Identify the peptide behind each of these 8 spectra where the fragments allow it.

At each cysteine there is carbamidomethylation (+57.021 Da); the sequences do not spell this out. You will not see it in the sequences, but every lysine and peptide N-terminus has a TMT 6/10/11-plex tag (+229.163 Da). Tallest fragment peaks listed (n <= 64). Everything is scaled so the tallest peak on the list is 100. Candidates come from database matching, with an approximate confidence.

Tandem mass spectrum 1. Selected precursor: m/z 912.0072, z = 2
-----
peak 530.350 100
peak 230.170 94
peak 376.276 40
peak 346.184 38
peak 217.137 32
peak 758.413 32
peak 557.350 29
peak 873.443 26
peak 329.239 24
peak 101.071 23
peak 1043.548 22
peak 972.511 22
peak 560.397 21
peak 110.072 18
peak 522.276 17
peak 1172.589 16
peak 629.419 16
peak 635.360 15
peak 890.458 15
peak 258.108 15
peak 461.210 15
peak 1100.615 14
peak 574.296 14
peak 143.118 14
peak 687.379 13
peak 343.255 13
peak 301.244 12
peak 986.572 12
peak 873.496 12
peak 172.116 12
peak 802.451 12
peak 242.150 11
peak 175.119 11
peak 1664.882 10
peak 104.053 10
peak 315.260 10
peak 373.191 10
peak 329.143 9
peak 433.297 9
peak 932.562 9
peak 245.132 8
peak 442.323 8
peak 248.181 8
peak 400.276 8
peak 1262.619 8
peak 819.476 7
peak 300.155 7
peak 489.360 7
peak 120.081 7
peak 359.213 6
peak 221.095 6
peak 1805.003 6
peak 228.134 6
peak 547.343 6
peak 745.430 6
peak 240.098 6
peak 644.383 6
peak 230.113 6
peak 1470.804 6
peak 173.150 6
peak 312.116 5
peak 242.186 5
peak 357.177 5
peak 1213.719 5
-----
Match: LGFGGNDLGSDALK at M+1
Match confidence: secure, 99%
Next best: none in contention
Calculated mass: 1821.0038 Da
Ions assigned:
- 230.17: intact tag
- 376.28: y1
- 560.40: y3
- 890.46: b7
- 343.26: b1
- 802.45: y6-NH3
- 315.26: a1
- 932.56: y7
- 400.28: b2
- 1262.62: b11
- 819.48: y6
- 300.16: int DAL
- 489.36: y2
- 120.08: Imm-F
- 547.34: b3
- 745.43: y5-NH3

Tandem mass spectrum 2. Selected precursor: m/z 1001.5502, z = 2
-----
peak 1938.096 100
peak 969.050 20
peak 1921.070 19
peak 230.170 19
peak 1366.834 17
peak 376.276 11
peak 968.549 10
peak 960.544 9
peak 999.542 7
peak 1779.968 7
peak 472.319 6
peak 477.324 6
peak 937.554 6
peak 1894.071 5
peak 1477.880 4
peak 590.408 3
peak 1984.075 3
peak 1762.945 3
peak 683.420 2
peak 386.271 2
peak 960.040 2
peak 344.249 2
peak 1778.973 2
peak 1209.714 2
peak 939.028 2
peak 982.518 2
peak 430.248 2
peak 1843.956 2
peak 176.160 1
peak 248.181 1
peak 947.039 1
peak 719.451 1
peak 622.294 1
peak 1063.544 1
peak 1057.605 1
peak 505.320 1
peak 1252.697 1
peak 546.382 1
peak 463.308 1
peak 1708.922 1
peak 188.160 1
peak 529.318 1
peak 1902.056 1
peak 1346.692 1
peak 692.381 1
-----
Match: RNM[Oxidation]TSLDFAEITK at M+2
Match confidence: probable, 90%
Next best: none in contention
Calculated mass: 1999.0814 Da
Ions assigned:
- 969.05: p-CH4SO^2+ isotope
- 230.17: intact tag
- 376.28: y1
- 968.55: p-CH4SO^2+
- 999.54: b7-CH4SO
- 472.32: a2
- 477.32: y2
- 937.55: y6
- 590.41: y3
- 386.27: b1
- 719.45: y4
- 1063.54: b7
- 1252.70: y9
- 1346.69: b10-CH4SO

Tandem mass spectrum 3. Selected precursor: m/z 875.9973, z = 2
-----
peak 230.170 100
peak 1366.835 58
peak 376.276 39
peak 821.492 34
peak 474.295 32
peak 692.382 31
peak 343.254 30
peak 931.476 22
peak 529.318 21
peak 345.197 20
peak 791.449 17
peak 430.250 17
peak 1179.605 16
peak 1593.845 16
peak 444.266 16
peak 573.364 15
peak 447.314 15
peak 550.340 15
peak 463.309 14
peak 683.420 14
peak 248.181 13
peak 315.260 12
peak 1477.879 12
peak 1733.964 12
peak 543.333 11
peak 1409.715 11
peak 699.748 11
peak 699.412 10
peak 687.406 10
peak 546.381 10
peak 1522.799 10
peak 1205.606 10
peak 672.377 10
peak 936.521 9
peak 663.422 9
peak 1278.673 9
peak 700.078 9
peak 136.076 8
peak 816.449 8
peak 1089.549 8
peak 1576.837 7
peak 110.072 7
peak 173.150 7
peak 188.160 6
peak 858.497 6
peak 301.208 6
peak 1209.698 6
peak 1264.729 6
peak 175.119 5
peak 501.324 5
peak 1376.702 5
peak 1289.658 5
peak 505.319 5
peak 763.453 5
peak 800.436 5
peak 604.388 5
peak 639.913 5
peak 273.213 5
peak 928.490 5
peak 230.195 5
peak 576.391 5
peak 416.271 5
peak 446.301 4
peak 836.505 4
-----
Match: DVVEQQFEVAK at M+1
Match confidence: secure, 99%
Next best: none in contention
Calculated mass: 1748.9714 Da
Ions assigned:
- 230.17: intact tag
- 376.28: y1
- 345.20: b1
- 444.27: b2
- 447.31: y2
- 543.33: b3
- 546.38: y3
- 672.38: b4
- 800.44: b5
- 928.49: b6
- 416.27: a2

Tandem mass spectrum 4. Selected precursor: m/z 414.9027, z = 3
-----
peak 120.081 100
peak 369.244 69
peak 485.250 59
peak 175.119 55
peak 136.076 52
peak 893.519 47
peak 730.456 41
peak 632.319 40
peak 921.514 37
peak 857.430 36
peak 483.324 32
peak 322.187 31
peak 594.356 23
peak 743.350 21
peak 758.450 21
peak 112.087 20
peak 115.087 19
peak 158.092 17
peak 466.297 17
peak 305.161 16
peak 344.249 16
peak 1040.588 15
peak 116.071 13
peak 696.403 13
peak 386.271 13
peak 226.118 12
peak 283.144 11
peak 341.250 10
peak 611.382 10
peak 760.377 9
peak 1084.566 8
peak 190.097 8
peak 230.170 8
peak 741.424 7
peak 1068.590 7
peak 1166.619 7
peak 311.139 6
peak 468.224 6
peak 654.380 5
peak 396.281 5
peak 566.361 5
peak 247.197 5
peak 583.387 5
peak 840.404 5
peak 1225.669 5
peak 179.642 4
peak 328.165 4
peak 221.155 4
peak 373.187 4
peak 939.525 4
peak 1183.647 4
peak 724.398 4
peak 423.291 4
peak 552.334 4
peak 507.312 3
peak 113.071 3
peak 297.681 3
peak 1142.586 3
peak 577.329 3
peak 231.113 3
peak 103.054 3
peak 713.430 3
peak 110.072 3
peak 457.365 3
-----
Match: RPQFYFR
Match confidence: secure, 99%
Next best: none in contention
Calculated mass: 1241.6872 Da
Ions assigned:
- 120.08: Imm-F
- 485.25: y3
- 175.12: y1
- 136.08: Imm-Y
- 893.52: a5
- 730.46: a4
- 632.32: y4
- 921.51: b5
- 857.43: y6
- 483.32: b2
- 322.19: y2
- 594.36: b3-NH3
- 743.35: y5-NH3
- 758.45: b4
- 112.09: Imm-R-NH3
- 158.09: y1-NH3
- 466.30: b2-NH3
- 305.16: y2-NH3
- 1040.59: a6
- 386.27: b1
- 226.12: int PQ
- 283.14: int FY-CO
- 611.38: b3
- 760.38: y5
- 230.17: intact tag
- 741.42: b4-NH3
- 1068.59: b6
- 311.14: int FY
- 468.22: y3-NH3
- 583.39: a3
- 840.40: y6-NH3
- 373.19: int PQF
- 297.68: b3-NH3^2+

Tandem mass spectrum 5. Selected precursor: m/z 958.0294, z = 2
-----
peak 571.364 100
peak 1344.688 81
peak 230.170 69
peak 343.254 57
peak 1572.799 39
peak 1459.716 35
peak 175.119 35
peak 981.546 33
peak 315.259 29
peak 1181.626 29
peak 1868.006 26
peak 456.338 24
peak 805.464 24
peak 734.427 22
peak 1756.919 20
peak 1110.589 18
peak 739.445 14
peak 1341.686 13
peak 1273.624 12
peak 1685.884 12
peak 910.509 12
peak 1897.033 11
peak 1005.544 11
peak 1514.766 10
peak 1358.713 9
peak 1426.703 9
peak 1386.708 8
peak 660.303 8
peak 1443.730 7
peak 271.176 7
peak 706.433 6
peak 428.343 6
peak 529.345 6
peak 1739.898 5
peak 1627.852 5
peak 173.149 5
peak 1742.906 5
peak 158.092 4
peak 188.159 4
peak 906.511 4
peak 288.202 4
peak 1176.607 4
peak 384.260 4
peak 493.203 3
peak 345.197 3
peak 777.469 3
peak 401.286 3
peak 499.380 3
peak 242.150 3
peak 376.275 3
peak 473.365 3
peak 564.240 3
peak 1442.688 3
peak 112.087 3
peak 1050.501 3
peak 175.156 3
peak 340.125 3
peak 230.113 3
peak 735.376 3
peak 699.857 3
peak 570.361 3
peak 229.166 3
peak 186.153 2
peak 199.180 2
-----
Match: LLDYAEAGD[Dehydrated]NIGALLR
Match confidence: probable, 85%
Next best: none in contention
Calculated mass: 1914.0414 Da
Ions assigned:
- 571.36: b3
- 1344.69: y13
- 230.17: intact tag
- 343.25: b1
- 1572.80: y15
- 1459.72: y14
- 175.12: y1
- 981.55: y10
- 315.26: a1
- 1181.63: y12
- 456.34: b2
- 805.46: b5
- 734.43: b4
- 1110.59: y11
- 739.45: y7-NH3
- 1273.62: b10
- 910.51: y9
- 1005.54: b7
- 1514.77: b13
- 1358.71: a11
- 1426.70: b12-NH3
- 1386.71: b11
- 1443.73: b12
- 271.18: y2-NH3
- 706.43: a4
- 428.34: a2
- 529.35: y5
- 1627.85: b14
- 158.09: y1-NH3
- 288.20: y2
- 384.26: y3-NH3
- 777.47: a5
- 401.29: y3
- 242.15: int IGA
- 1442.69: y14-NH3
- 112.09: Imm-R-NH3
- 340.13: int AGD[Dehydrated]N

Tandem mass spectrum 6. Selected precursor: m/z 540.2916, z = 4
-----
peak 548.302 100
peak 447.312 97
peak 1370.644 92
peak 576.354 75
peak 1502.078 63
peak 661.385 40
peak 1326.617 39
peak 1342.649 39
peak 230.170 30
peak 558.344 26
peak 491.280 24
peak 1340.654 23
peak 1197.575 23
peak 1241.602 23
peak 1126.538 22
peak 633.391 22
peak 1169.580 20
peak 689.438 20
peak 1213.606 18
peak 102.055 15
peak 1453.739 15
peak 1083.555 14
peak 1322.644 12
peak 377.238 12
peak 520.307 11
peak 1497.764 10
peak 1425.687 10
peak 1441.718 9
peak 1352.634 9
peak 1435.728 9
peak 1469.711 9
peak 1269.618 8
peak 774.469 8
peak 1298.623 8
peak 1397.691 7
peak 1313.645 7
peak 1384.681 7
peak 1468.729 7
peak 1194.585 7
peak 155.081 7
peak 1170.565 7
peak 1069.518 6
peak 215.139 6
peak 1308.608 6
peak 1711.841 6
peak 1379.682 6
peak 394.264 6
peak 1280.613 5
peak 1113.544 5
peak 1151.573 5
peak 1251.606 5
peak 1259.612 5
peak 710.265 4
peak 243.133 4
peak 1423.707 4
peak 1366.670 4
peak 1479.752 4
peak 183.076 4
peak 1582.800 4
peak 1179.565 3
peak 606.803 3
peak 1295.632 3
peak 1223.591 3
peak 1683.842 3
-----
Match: FNGILATEGAEVLEAK plus a calcium ion in place of two protons (+37.947 Da), site not determined
Match confidence: probable, 90%
Next best: none in contention
Ions assigned:
- 548.30: b3
- 447.31: y2
- 1370.64: b11
- 576.35: y3
- 661.39: b4
- 1342.65: a11
- 230.17: intact tag
- 558.34: y3-H2O
- 491.28: b2
- 1241.60: b10
- 633.39: a4
- 689.44: y4
- 1213.61: a10
- 102.06: Imm-E
- 377.24: b1
- 520.31: a3
- 1497.76: y12
- 1441.72: a12
- 1352.63: b11-H2O
- 1469.71: b12
- 774.47: b5
- 1313.65: y10
- 1384.68: y11
- 1194.59: y9-H2O
- 1170.57: b9
- 215.14: int LE-CO
- 1711.84: b14
- 1113.54: b8
- 243.13: int LE
- 1366.67: y11-H2O
- 1479.75: y12-H2O
- 1582.80: b13
- 606.80: y9^2+
- 1295.63: y10-H2O
- 1223.59: b10-H2O
- 1683.84: a14

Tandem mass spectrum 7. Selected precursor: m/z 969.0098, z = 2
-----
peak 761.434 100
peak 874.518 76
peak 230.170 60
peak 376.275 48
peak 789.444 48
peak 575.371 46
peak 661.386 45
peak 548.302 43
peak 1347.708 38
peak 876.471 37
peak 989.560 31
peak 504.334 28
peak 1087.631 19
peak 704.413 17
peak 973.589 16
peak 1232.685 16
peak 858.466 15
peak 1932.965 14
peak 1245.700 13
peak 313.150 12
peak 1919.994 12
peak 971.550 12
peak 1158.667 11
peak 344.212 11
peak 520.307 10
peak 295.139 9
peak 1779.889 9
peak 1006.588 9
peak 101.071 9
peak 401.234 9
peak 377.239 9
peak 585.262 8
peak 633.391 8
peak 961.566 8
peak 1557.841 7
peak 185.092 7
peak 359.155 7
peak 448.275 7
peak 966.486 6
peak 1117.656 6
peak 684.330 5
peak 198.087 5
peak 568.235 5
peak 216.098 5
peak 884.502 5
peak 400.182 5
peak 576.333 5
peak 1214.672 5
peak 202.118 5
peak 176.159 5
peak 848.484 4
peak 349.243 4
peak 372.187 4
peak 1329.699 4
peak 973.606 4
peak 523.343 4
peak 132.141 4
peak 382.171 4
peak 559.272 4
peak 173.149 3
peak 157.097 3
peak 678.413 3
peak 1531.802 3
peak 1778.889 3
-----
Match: FAQQFEENSTFK at M+3
Match confidence: outside chance, 25%
Next best: none in contention
Ions assigned:
- 230.17: intact tag
- 376.28: y1
- 101.07: Imm-Q
- 377.24: b1
- 448.28: b2
- 576.33: b3
- 349.24: a1
- 523.34: y2

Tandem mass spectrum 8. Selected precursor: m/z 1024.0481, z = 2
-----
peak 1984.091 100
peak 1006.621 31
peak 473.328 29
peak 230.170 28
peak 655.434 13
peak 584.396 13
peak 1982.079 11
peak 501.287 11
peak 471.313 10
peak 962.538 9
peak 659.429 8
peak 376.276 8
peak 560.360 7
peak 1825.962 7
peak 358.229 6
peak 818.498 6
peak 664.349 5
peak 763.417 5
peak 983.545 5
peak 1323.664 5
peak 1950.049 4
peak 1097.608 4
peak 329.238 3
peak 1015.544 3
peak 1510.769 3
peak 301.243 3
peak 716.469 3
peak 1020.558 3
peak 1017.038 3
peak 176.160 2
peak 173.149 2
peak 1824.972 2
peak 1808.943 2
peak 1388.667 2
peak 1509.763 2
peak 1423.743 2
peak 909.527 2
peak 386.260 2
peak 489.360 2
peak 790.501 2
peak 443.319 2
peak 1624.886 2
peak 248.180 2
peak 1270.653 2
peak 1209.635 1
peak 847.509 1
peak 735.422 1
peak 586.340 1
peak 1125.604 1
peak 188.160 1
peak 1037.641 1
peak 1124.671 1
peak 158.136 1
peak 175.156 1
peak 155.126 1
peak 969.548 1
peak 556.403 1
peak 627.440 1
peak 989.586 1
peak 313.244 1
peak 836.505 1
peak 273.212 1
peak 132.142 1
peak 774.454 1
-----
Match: EKMDYM[Oxidation]DVSPK at M+1
Match confidence: secure, 99%
Next best: none in contention
Calculated mass: 2045.0782 Da
Ions assigned:
- 473.33: y2
- 230.17: intact tag
- 962.54: b4
- 659.43: y4
- 376.28: y1
- 560.36: y3
- 1323.66: b7-CH4SO
- 1097.61: a5
- 1510.77: b9-CH4SO isotope
- 716.47: b2
- 1020.56: y7-CH4SO
- 1509.76: b9-CH4SO
- 847.51: b3
- 1125.60: b5
- 774.45: y5

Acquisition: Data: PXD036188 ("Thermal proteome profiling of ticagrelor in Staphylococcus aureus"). Sample from Staphylococcus aureus. Digest: trypsin. For these measurements the instrument was Q Exactive.